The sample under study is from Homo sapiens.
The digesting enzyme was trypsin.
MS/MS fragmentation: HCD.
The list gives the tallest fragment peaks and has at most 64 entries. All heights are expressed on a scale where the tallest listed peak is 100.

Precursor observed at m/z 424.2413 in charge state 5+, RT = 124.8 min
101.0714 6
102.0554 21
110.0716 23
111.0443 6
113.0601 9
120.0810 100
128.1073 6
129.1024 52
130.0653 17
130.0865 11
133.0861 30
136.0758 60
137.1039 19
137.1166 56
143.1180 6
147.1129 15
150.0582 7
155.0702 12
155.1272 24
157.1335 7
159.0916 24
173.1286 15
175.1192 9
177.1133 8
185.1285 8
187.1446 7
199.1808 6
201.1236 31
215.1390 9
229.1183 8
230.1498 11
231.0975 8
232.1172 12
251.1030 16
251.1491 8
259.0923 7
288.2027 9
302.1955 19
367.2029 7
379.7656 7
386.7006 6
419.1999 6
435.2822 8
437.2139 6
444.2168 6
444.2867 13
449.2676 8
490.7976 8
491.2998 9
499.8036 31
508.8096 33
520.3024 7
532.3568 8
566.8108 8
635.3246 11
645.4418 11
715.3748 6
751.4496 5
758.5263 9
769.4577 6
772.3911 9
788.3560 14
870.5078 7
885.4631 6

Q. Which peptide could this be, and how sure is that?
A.
  VTKEQWDTIEELIRKTK | 99%

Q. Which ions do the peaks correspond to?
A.
101.0714 immonium Q
102.0554 immonium E
129.1024 y(1)-H2O
130.0865 y(1)-NH3
147.1129 y(1)
159.0916 immonium W
173.1286 a(2)
201.1236 b(2)
230.1498 y(2)-H2O
379.7656 y(6)++
386.7006 b(6)++
435.2822 y(7)-H2O++
444.2168 b(7)++
444.2867 y(7)++
499.8036 y(8)-H2O++
508.8096 y(8)++
532.3568 y(4)
645.4418 y(5)
758.5263 y(6)
772.3911 b(6)